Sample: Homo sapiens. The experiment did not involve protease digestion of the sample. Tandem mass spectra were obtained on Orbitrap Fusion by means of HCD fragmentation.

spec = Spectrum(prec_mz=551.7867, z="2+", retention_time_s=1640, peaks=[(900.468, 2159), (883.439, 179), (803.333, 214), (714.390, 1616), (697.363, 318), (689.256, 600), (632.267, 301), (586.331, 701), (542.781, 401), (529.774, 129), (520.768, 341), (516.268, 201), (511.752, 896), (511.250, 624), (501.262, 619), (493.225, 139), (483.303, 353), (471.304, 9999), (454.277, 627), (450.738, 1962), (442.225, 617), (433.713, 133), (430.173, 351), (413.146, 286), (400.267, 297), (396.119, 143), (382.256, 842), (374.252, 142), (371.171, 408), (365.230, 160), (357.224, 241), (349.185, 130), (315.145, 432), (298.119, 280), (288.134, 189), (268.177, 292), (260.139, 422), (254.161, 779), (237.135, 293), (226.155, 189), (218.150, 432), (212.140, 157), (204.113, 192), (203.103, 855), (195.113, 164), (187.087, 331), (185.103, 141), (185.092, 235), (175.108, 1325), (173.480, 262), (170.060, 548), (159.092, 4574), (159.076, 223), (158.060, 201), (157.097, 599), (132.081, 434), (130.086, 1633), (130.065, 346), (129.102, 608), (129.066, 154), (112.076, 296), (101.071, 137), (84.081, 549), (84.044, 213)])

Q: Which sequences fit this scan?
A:
#1 TTWQDPRKA (0.99)

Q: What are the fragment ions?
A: 218.150 [y2], 374.252 [y3], 471.304 [y4], 586.331 [y5], 714.390 [y6], 900.468 [y7], 450.738 [y7^2+], 501.262 [y8^2+], 203.103 [b2], 632.267 [b5], 357.224 [y3-NH3], 454.277 [y4-NH3], 697.363 [y6-NH3], 349.185 [y6-NH3^2+], 883.439 [y7-NH3], 442.225 [y7-NH3^2+], 185.092 [b2-H2O], 371.171 [b3-H2O], 175.108 [a2], 542.781 [p-H2O^2+], 254.161 [PR internal], 260.139 [TW-CO internal], 288.134 [TW internal], 315.145 [WQ internal], 382.256 [PRK internal], 430.173 [WQD internal], 84.044 [Imm-Q-NH3], 84.081 [Imm-K-NH3], 101.071 [Imm-Q], 159.092 [Imm-W]

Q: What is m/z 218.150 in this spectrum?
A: The ion y2 accounts for m/z 218.150: the last 2 residues (KA), charge 1+.

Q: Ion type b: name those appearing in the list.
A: b2 and b5.

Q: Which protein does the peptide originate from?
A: WW domain-containing transcription regulator protein 1 (WWTR1, Q9GZV5), residues 150 to 158 (shared; other genes: 1).